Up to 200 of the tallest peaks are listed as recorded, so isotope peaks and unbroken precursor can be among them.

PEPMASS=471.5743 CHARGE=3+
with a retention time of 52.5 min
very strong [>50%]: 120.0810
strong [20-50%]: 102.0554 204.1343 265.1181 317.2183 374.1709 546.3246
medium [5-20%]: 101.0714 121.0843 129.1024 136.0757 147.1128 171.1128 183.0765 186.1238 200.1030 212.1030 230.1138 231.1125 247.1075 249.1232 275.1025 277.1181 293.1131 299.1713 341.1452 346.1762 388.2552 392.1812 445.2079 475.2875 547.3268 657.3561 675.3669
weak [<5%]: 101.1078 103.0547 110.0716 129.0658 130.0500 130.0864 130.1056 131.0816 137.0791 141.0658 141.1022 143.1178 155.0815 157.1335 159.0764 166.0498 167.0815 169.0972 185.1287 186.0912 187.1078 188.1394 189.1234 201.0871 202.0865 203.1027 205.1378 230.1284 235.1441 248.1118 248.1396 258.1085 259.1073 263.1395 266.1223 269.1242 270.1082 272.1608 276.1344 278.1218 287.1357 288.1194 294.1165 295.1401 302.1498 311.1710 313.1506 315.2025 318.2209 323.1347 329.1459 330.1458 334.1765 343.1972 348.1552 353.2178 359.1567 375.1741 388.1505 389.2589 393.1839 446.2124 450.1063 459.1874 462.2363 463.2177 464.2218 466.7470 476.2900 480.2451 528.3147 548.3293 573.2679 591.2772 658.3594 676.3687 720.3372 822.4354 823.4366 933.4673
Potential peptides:
  EYVAQFEASALGK (99%)
Modifications: none
Molecular formula: C64H97N15O21
Calculated mass: 1411.6983 Da
Error: +1.9 ppm
Intensity explained: 87%
Cleavages seen: 11 of 12
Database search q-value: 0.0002
Source protein: Apolipoprotein A-I (APOA1, A0A9L0RR06)
Location: 51-63
Species: Equus caballus
Annotation: 101.0714 (Imm-Q); 101.1078 (Imm-K); 102.0554 (a_1); 120.0810 (Imm-F); 121.0843 (Imm-F iso1); 129.1024 (y_1-H2O); 130.0864 (y_1-NH3); 130.1056 (y_1-H2O iso1); 131.0816 (internal AS-CO); 136.0757 (Imm-Y); 137.0791 (Imm-Y iso1); 141.0658 (internal AS-H2O); 143.1178 (internal VA-CO); 147.1128 (y_1); 157.1335 (internal AL-CO); 159.0764 (internal AS); 171.1128 (internal VA); 183.0765 (internal EA-H2O); 185.1287 (internal AL); 186.1238 (y_2-H2O); 187.1078 (y_2-NH3); 200.1030 (internal AQ); 201.0871 (internal EA); 204.1343 (y_2); 205.1378 (y_2 iso1); 212.1030 (internal ASA-H2O); 230.1138 (internal ASA); 235.1441 (internal YV-CO); 248.1396 (internal QF-CO); 249.1232 (internal FE-CO); 259.1073 (internal FE-H2O); 263.1395 (internal YV); 265.1181 (a_2); 266.1223 (a_2 iso1); 270.1082 (internal EAS-H2O); 272.1608 (internal SAL); 275.1025 (b_2-H2O); 276.1344 (internal QF); 277.1181 (internal FE); 278.1218 (internal FE iso1); 288.1194 (internal EAS); 293.1131 (b_2); 294.1165 (b_2 iso1); 299.1713 (internal VAQ); 317.2183 (y_3); 318.2209 (y_3 iso1); 330.1458 (internal FEA-H2O); 334.1765 (internal YVA); 343.1972 (internal ASAL); 348.1552 (internal FEA); 359.1567 (internal EASA); 374.1709 (b_3-H2O); 375.1741 (b_3-H2O iso1); 388.2552 (y_4); 389.2589 (y_4 iso1); 392.1812 (b_3); 393.1839 (b_3 iso1); 445.2079 (b_4-H2O); 446.2124 (b_4-H2O iso1); 462.2363 (internal YVAQ); 463.2177 (b_4); 464.2218 (b_4 iso1); 466.7470 (y_9-H2O(2+)); 475.2875 (y_5); 476.2900 (y_5 iso1); 528.3147 (y_6-H2O); 546.3246 (y_6); 547.3268 (y_6 iso1); 548.3293 (y_6 iso2); 573.2679 (b_5-H2O); 591.2772 (b_5); 657.3561 (y_7-H2O); 658.3594 (y_7-H2O iso1); 675.3669 (y_7); 676.3687 (y_7 iso1); 720.3372 (b_6-H2O); 822.4354 (y_8); 823.4366 (y_8 iso1); 933.4673 (y_9-NH3)

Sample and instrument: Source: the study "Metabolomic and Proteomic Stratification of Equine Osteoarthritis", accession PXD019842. Sample from Equus caballus. Sample details: material: synovial fluid; extract: ProteoMiner depleted. The peptides come from proteins digested with trypsin. Instrument of acquisition: Q Exactive.